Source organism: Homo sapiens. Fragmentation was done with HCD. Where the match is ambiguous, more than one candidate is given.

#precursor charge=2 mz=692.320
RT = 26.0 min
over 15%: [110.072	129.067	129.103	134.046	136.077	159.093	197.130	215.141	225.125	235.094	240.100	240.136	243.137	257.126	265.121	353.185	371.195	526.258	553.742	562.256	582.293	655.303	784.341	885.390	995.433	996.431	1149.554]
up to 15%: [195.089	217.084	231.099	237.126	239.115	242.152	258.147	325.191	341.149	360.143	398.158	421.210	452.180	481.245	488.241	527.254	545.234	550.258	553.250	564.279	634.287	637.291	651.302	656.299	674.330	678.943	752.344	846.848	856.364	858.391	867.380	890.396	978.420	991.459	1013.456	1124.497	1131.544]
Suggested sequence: EIQQTEEKYTD
Probability correct: 99%
Modified residues: none
Molecular formula: C58H90N14O25
Calculated mass: 1382.6202 Da
Share of listed intensity explained: 69%
Source protein: Proto-oncogene vav (VAV1, P15498)
Observed mass: 1382.625 Da
Residues whose order the peaks leave open: E1-I2
Annotation:
134.05  y1
136.08  immonium Y
215.14  a2
217.08  y2-H2O
225.13  b2-H2O
231.10  internal-TE
235.09  y2
237.13  internal-YT-CO
240.14  internal-EK-H2O
242.15  internal-IQ
243.14  b2
257.13  internal-QQ
258.15  internal-EK
265.12  internal-YT
353.19  b3-H2O
360.14  internal-TEE
371.20  b3
398.16  y3
421.21  internal-EKY
481.25  b4-H2O
488.24  internal-TEEK
526.26  y4
550.26  internal-EEKY
562.26  y9-H2O 2+
582.29  b5-H2O
637.29  y5-H2O
655.30  y5
784.34  y6
858.39  b7
867.38  y7-H2O
885.39  y7
995.43  y8-H2O
996.43  y8-NH3
1013.46  y8
1124.50  y9-NH3
1131.54  b9-H2O
1149.55  b9